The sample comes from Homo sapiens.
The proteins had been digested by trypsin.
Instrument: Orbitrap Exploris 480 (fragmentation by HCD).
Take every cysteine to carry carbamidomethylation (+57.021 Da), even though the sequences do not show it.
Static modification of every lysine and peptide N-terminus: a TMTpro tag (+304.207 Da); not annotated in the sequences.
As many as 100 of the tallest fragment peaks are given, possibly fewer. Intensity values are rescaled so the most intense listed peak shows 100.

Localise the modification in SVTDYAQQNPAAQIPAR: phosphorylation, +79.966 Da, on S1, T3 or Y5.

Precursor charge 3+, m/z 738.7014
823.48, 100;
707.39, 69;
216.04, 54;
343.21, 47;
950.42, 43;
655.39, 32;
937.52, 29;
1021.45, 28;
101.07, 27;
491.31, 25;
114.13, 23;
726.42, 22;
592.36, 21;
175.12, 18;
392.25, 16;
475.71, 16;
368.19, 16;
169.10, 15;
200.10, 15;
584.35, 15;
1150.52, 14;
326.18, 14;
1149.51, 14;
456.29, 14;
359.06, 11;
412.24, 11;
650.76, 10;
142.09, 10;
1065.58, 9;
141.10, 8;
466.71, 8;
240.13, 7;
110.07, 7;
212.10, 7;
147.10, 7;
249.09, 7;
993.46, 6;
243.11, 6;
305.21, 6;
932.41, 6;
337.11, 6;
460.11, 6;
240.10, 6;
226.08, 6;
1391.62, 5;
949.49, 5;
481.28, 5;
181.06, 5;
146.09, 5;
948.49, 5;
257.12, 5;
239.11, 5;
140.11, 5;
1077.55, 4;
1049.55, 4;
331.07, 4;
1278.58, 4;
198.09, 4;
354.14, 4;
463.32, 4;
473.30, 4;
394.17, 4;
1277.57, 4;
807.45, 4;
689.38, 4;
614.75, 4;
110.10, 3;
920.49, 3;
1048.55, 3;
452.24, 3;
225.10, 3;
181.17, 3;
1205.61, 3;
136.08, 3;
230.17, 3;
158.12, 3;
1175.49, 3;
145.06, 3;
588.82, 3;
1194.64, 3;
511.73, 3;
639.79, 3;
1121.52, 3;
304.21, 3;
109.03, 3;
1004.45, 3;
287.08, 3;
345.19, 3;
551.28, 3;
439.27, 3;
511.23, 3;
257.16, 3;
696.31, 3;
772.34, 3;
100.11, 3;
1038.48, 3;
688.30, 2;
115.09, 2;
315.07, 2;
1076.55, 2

When tested against b3 at 592.36 and b4 at 707.39, the placement at Y5 holds and the placement at T3 does not. The modification must be on Y5, not on S1, to fit b2 at 491.31, b3 at 592.36 and b4 at 707.39. The modification is located at Y5, i.e. SVTDY[Phospho]AQQNPAAQIPAR.

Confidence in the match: confident
Peaks accounted for:
mz,ion
101.07,immonium Q
136.08,immonium Y
141.10,int. PA-CO
169.10,int. PA
175.12,y1
200.10,int. AQ
212.10,int. NP
216.04,immonium Y(ph)
240.13,int. PAA
243.11,int. QN
257.12,int. QQ
287.08,int. Y[Phospho]A-CO
305.21,tag ion
315.07,int. Y[Phospho]A
326.18,y3-NH3
331.07,int. DY[Phospho]-CO
343.21,y3
359.06,int. DY[Phospho]
368.19,int. PAAQ
392.25,b1
412.24,y8²⁺
439.27,y4-NH3
456.29,y4
460.11,int. TDY[Phospho]
463.32,a2
473.30,b2-H2O
481.28,int. PAAQI
491.31,b2
584.35,y5
592.36,b3
655.39,y6
689.38,b4-H2O
707.39,b4
726.42,y7
823.48,y8
920.49,y9-NH3
932.41,b5-H2O
937.52,y9
950.42,b5
993.46,a6
1021.45,b6
1048.55,y10-NH3
1049.55,y10-NH3 isotope
1065.58,y10
1121.52,a7
1149.51,b7
1150.52,b7 isotope
1277.57,b8
1278.58,b8 isotope
1391.62,b9